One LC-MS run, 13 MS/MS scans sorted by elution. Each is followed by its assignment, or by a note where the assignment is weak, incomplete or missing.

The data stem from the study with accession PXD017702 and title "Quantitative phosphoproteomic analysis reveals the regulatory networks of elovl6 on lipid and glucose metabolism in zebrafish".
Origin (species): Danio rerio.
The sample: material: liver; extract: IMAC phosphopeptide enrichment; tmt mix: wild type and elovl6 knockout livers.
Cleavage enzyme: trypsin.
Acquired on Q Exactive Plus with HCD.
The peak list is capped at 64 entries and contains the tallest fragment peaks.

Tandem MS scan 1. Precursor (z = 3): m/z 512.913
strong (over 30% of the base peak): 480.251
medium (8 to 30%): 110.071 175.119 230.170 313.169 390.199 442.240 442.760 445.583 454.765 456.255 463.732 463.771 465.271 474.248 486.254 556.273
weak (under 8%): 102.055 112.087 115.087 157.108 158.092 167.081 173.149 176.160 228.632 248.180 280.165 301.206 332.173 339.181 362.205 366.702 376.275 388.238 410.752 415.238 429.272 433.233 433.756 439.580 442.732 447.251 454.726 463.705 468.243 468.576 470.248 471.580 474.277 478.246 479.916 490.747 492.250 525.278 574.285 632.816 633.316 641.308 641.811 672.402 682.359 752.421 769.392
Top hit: (+229.16)-C(+57.02)PS(+79.97)PSSRPPSR, moderate, 80%; or (+229.16)-C(+57.02)PSPS(+79.97)SRPPSR, very weak, 5%
Positional isomers that this scan does not fully resolve.
Source protein: Ataxin-2 (atxn2, A2CF31) | Neutral mass: 1535.717 Da
Peak assignments for the leading candidate:
prec-H3PO4+++	480.251
y1	175.119
y8++	442.240
tag ion	230.170
y4	456.255
b3-H3PO4	556.273
b1	390.199
R-NH3 immonium	112.087
b7-H3PO4++	492.250
y10-H3PO4++	525.278
y7-NH3	769.392
b10-H3PO4++ M+1	633.316
y4++	228.632
y1-H2O	157.108
b10-H3PO4++	632.816
a1	362.205
y8-H2O++	433.233
y6-NH3	682.359
y1-NH3	158.092

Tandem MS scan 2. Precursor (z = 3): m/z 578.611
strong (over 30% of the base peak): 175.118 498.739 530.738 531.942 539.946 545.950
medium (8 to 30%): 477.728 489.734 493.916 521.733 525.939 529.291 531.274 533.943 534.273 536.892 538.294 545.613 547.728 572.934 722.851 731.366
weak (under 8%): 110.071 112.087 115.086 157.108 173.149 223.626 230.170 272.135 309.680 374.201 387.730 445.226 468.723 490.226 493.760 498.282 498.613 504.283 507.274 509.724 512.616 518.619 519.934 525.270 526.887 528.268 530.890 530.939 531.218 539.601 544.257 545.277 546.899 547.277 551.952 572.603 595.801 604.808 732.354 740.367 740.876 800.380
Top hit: (+229.16)-YRS(+79.97)ENTLDRDR, very strong, 98%
Chemical formula: C65[13C]4H114N22[15N]O27P | Explained intensity: 37% | Cleavages seen: 4 of 10 | Source protein: Tight junction protein ZO-2a isoform X1 (tjp2a, A0A8M3B637) | Neutral mass: 1732.811 Da
Peak assignments:
prec-H3PO4+++	545.950
y1	175.118
b6++	530.738
b10-H3PO4++	731.366
b6-H2O++	521.733
b7-H3PO4++	538.294
prec-NH3+++	572.934
tag ion	230.170
b8-H3PO4++	595.801
R-NH3 immonium	112.087
y3++	223.626
prec-H2O+++	572.603
y2-H2O	272.135
b3-H3PO4++	309.680
y7++	445.226
y1-H2O	157.108
b4-H3PO4++	374.201

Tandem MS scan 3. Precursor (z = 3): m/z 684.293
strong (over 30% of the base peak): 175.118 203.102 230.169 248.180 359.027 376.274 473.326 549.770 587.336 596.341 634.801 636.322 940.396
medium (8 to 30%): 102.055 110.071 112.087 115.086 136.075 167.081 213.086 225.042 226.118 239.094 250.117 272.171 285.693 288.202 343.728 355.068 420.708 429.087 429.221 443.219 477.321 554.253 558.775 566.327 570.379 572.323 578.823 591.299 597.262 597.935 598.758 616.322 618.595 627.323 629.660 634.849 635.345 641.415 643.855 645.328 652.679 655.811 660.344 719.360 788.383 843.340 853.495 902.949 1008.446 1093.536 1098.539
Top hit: (+229.16)-TEMQS(+79.97)PQPSSDYSER, strong, 90%
Chemical formula: C78[13C]4H129N21[15N]O35PS | Explained intensity: 16% | Cleavages seen: 6 of 14 | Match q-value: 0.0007 | Source protein: AP complex subunit beta (ap1b1, A0A8M2BCE3) | Neutral mass: 2049.857 Da
Peak assignments:
tag ion	230.169
y1	175.118
y8	940.396
b3	591.299
E immonium	102.055
b4	719.360
R-NH3 immonium	112.087
y7	843.340
b5-H3PO4	788.383
y4	554.253
Y immonium	136.075

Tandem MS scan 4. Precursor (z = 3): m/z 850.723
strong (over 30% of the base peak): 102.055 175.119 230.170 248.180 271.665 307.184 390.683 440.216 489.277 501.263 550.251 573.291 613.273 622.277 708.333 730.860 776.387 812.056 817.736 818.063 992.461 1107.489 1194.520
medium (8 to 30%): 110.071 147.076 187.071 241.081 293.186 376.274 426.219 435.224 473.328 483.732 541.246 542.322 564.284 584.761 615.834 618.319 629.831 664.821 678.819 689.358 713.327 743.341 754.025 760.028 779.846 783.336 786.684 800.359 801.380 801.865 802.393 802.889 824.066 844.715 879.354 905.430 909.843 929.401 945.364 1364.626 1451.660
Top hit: (+229.16)-RSS(+79.97)ASVSDSGISDSESAESLNR, weak, 60%; or (+229.16)-RS(+79.97)SASVSDSGISDSESAESLNR, very weak, 35%
Positional isomers that this scan does not fully resolve.
Source protein: Regulator of cell cycle RGCC (rgcc, A0A8M1N018) | Neutral mass: 2549.147 Da
Peak assignments for the leading candidate:
y11	1194.520
prec-H3PO4+++	818.063
y7	776.387
y9	992.461
y1	175.119
b8-H3PO4++	501.263
b8++	550.251
tag ion	230.170
b6-H2O++	440.216
b5-H2O++	390.683
b10++	622.277
y4	489.277
b10-H2O++	613.273
b10-H3PO4++	573.291
E immonium	102.055
b4-H3PO4++	307.184
b3-H3PO4++	271.665
b13-H3PO4++	730.860
y10	1107.489
b11++	678.819
b13++	779.846
y8	905.430
y14	1451.660
prec-H2O+++	844.715
y5	618.319
y6	689.358
b11-H3PO4++	629.831
b8-H2O++	541.246
b3-H3PO4	542.322
y13	1364.626
b12-H2O++	713.327
b9-H2O++	584.761
b7-H2O++	483.732

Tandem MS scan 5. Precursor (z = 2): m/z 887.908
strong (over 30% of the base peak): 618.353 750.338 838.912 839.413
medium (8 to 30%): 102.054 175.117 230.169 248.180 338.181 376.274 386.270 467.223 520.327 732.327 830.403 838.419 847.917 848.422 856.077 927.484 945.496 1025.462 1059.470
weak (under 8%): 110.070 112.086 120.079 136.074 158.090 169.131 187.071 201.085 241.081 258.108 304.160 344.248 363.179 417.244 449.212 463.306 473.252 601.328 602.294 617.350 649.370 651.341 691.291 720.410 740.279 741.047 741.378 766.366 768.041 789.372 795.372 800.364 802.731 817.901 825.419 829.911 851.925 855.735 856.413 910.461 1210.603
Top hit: (+229.16)-RYS(+79.97)PPDPADEYR, very strong, 99%
Chemical formula: C72[13C]4H113N19[15N]O27P | Explained intensity: 65% | Cleavages seen: 6 of 11 | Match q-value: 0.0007 | Source protein: Zinc finger protein 318 isoform X1 (znf318, A0AC58H3P5) | Neutral mass: 1773.801 Da
Peak assignments:
prec-H3PO4++ M+1	839.413
prec-H3PO4++	838.912
y6	750.338
b3-H3PO4	618.353
y9	1059.470
b6-H3PO4	927.484
tag ion	230.169
y1	175.117
y2	338.181
y3	467.223
y6-H2O	732.327
b6	1025.462
b1	386.270
E immonium	102.054
R-NH3 immonium	112.086
int. AD	187.071
Y immonium	136.074
y3-H2O	449.212
b9-H3PO4	1210.603
b4-H2O	795.372
y1-NH3	158.090

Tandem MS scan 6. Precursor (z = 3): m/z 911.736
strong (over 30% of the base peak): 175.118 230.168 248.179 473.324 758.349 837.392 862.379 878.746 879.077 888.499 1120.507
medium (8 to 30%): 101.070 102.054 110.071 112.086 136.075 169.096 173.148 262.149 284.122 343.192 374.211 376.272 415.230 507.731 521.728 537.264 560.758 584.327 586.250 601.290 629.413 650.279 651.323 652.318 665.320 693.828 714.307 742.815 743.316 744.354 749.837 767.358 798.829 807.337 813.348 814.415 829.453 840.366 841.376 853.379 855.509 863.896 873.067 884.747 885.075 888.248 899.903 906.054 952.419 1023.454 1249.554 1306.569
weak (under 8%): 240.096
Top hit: (+229.16)-ERS(+79.97)TC(+57.02)VEQQGEPADWNYAQR, moderate, 75%; or (+229.16)-ERST(+79.97)C(+57.02)VEQQGEPADWNYAQR, very weak, 20%
Positional isomers that this scan does not fully resolve.
Source protein: Kinesin-like protein KIF1C (si:ch73-375g18.1, A0AC58IMS7) | Neutral mass: 2732.186 Da
Peak assignments for the leading candidate:
y9	1120.507
prec-H3PO4+++	879.077
y6	837.392
y1	175.118
tag ion	230.168
b11-H3PO4++	758.349
b11++	807.337
y9++	560.758
y11	1306.569
b7++	586.250
y7	952.419
b7-H3PO4++	537.264
b8++	650.279
b9-H3PO4++	665.320
b9++	714.307
b8-H3PO4++	601.290
b10-H3PO4++	693.828
int. GEP	284.122
Y immonium	136.075
E immonium	102.054
b6++	521.728
y8	1023.454
y3	374.211
Q immonium	101.070
b10++ M+1	743.316
b4-H3PO4++	343.192
R-NH3 immonium	112.086
y10	1249.554
int. PA	169.096
b11-NH3++	798.829
prec-NH3+++	906.054
b3-H3PO4	584.327
b10++	742.815
b14-H3PO4++	899.903

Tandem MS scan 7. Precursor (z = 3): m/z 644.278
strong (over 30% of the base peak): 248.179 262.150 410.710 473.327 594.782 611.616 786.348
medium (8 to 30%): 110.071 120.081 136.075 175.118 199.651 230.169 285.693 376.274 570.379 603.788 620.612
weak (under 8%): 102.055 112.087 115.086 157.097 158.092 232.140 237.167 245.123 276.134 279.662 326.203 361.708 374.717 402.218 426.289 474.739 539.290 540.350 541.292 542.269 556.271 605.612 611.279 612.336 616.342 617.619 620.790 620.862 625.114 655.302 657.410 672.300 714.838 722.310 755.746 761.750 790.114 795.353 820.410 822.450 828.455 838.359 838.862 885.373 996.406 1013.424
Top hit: (+229.16)-GDRFDQYES(+79.97)FDSR, very strong, 99%
Chemical formula: C77[13C]4H117N21[15N]O31P | Explained intensity: 52% | Cleavages seen: 8 of 12 | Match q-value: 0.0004 | Source protein: A kinase (PRKA) anchor protein 8-like (akap8l, A0A0H2UKW6) | Neutral mass: 1929.812 Da
Peak assignments:
y2	262.150
prec-H3PO4+++	611.616
b11-H3PO4++	786.348
b5++	410.710
tag ion	230.169
y1	175.118
F immonium	120.081
Y immonium	136.075
y1-NH3	158.092
b8++	620.790
y2-NH3	245.123
b9-H3PO4++	655.302
b2	402.218
y8-H3PO4	1013.424
E immonium	102.055
y6-H3PO4	722.310
R-NH3 immonium	112.087
b3-NH3	541.292
b3++	279.662
b6++	474.739
b5	820.410
b7++	556.271
y7-H3PO4	885.373

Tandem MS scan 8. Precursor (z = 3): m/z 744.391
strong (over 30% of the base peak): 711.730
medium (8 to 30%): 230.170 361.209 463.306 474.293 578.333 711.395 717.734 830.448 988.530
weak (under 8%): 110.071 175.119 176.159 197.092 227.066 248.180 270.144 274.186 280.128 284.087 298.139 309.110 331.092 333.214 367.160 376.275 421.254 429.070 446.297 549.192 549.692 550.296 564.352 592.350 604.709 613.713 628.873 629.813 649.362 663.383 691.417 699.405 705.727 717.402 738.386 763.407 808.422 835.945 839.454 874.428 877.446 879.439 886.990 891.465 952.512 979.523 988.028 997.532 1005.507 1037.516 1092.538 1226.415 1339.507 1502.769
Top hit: (+229.16)-MLPQAK(+229.16)ES(+79.97)SEESK(+229.16), very strong, 99%
Chemical formula: C84[13C]12H163N19[15N]3O33PS | Explained intensity: 53% | Cleavages seen: 9 of 12 | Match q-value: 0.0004 | Source protein: Kininogen-1 isoform X1 (kng1, A0A8M2BIB3) | Neutral mass: 2230.151 Da
Peak assignments:
prec-H3PO4+++	711.730
tag ion	230.170
b2	474.293
y11-H3PO4++	830.448
y2	463.306
b1	361.209
b8-H3PO4++	663.383
y5	808.422
y1	376.275
y12-H3PO4++	886.990
b6++	564.352
b7++	628.873
y11++	879.439
a1	333.214
prec-H2O+++	738.386
y3	592.350
a2	446.297
y6-H3PO4	877.446
b4	699.405
b11-H3PO4++	835.945

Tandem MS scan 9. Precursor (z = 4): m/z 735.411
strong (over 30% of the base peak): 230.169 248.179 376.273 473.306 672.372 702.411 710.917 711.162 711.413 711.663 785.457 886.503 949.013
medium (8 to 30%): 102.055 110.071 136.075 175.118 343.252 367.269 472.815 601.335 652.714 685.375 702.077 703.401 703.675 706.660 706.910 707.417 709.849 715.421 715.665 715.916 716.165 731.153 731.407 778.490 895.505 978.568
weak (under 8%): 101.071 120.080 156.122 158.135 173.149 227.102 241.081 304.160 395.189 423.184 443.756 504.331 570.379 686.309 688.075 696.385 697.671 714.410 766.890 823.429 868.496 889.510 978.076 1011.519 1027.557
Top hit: (+229.16)-IEEALTPESSPSK(+229.16)S(+79.97)PNK(+229.16)K(+229.16), very weak, 35%; or (+229.16)-IEEALTPESS(+79.97)PSK(+229.16)SPNK(+229.16)K(+229.16), very weak, 35%; or (+229.16)-IEEALTPES(+79.97)SPSK(+229.16)SPNK(+229.16)K(+229.16), very weak, 10%; or (+229.16)-IEEALTPESSPS(+79.97)K(+229.16)SPNK(+229.16)K(+229.16), very weak, 10%
Positional isomers that this scan does not fully resolve.
Source protein: Adducin 3 (gamma) a (add3a, A0A2R8Q5P5) | Neutral mass: 2937.615 Da
Peak assignments for the leading candidate:
prec-H3PO4++++ M+3	711.663
prec-H3PO4++++ M+2	711.413
prec-H3PO4++++ M+1	711.162
tag ion	230.169
y1	376.273
prec-H3PO4++++	710.917
b4	672.372
b5	785.457
b6	886.503
b14-H3PO4++	949.013
y2++	367.269
y4++	472.815
prec-NH3++++	731.153
prec-NH3++++ M+1	731.407
b1	343.252
b3	601.335
E immonium	102.055
b6-H2O	868.496
y12-H3PO4++	978.076

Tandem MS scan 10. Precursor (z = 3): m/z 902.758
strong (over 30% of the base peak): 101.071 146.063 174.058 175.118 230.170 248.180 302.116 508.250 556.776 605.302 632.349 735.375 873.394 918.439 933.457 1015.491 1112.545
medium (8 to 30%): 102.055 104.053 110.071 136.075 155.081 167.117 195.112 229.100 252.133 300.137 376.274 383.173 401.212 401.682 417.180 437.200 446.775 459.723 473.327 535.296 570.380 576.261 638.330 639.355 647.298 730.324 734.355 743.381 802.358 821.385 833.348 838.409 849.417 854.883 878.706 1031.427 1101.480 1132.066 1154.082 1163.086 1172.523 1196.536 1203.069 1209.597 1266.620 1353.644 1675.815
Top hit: (+42.01)-MQPPPRTT(+79.97)PPGASGPPPPSGGPNSFR, weak, 60%; or (+42.01)-MQPPPRT(+79.97)TPPGASGPPPPSGGPNSFR, very weak, 25%
Positional isomers that this scan does not fully resolve.
Source protein: Protein transport protein sec16 (sec16a, A0A8M3B225) | Neutral mass: 2705.252 Da
Peak assignments for the leading candidate:
y10	1015.491
y11	1112.545
Q immonium	101.071
y10++	508.250
y12++	605.302
b1	174.058
b8-H3PO4	933.457
y11++	556.776
y9	918.439
a1	146.063
b2	302.116
y1	175.118
y24-H3PO4++	1154.082
y12	1209.597
M immonium	104.053
y18++	838.409
int. PG	155.081
int. PP	195.112
y18	1675.815
y9++	459.723
int. PP-CO	167.117
int. PPPRTT(+79.97)	730.324
y7	734.355
y24++	1203.069
y8	821.385
int. PPG	252.133
y14	1353.644
y13	1266.620
b8	1031.427

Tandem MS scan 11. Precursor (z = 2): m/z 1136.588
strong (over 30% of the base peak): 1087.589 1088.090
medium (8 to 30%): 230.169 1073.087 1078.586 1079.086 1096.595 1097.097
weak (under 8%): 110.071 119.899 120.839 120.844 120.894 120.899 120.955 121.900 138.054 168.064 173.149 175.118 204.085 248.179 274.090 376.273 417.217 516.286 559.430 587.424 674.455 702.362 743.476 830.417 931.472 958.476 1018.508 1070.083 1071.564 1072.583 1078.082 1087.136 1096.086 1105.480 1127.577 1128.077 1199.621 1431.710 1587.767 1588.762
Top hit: (+229.16)-K(+229.16)SS(+79.97)MTQLQQWVNQR, strong, 95%
Chemical formula: C89[13C]8H161N26[15N]2O30PS | Explained intensity: 58% | Cleavages seen: 11 of 13 | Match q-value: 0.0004 | Source protein: Pleckstrin homology domain-containing family A member 6 isoform X1 (plekha6, A0AC58GSS8) | Neutral mass: 2271.161 Da
Peak assignments:
prec-H3PO4++ M+1	1088.090
prec-H3PO4++	1087.589
tag ion	230.169
prec-NH3++	1128.077
y1	175.118
b1	587.424
b3-H3PO4	743.476
y3	417.217
y8	1071.564
y11	1431.710
y5	702.362
y13-H3PO4 M+1	1588.762
y6	830.417
prec-H2O++	1127.577
y4	516.286
a1	559.430
b2	674.455
y7	958.476
y9	1199.621
y13-H3PO4	1587.767

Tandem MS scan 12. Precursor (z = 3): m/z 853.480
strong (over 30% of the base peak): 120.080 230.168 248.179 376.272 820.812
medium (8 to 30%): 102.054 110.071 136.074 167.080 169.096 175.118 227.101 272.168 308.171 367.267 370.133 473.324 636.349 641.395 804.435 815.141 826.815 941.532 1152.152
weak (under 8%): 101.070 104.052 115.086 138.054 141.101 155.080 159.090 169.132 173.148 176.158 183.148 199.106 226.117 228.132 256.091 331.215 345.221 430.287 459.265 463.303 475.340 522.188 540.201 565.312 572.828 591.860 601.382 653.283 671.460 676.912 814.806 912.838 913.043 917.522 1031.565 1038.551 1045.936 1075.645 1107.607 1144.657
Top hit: (+229.16)-TFSAPAINLLQSEGS(+79.97)K(+229.16)K(+229.16), strong, 85%; or (+229.16)-TFSAPAINLLQS(+79.97)EGSK(+229.16)K(+229.16), very weak, 10%
Positional isomers that this scan does not fully resolve.
Chemical formula: C103[13C]12H192N24[15N]3O35P | Explained intensity: 44% | Cleavages seen: 8 of 16 | Source protein: Oxysterol-binding protein-related protein 3a isoform X1 (osbpl3a, A0AC58HY28) | Neutral mass: 2557.418 Da
Peak assignments for the leading candidate:
prec-H3PO4+++	820.812
tag ion	230.168
y1	376.272
F immonium	120.080
b4	636.349
y2++	367.267
b6	804.435
E immonium	102.054
Q immonium	101.070
b8	1031.565
y4-H3PO4++	430.287
b1	331.215
y6-H3PO4	1075.645
y13-H3PO4++	913.043
b7	917.522
b3	565.312

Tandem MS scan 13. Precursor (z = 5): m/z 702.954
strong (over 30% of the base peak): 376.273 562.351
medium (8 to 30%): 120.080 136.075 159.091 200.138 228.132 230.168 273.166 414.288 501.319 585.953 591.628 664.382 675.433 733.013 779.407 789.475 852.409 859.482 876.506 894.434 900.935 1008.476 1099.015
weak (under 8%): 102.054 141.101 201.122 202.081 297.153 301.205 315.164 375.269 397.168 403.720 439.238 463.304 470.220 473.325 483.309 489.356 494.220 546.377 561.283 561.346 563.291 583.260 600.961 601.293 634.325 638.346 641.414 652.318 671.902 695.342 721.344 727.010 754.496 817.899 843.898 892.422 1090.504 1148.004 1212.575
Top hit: (+229.16)-ALSYDDNLERPMS(+79.97)PPPSDINISNLWK(+229.16), very strong, 99%
Chemical formula: C147[13C]8H243N36[15N]2O50PS | Explained intensity: 75% | Cleavages seen: 14 of 25 | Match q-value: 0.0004 | Neutral mass: 3509.734 Da
Peak assignments:
y2	562.351
y1	376.273
b13-H3PO4++	852.409
b3	501.319
W immonium	159.091
b7	1008.476
y4	789.475
b6	894.434
Y immonium	136.075
y3	675.433
b18-H3PO4++	1099.015
b14-H3PO4++	900.935
y5	876.506
int. NL-CO	200.138
tag ion	230.168
b5	779.407
b2	414.288
int. NL	228.132
y2-NH3++	273.166
b4	664.382
y5-NH3	859.482
int. SN	202.081
int. PPPSD	494.220
b18++	1148.004
int. PPSD	397.168
b1	301.205
b20-H3PO4++	1212.575
int. NIS	315.164
int. LS	201.122
b3-H2O	483.309
E immonium	102.054
a3	473.325
b10-NH3++	695.342
b12++	817.899
int. NIS-H2O	297.153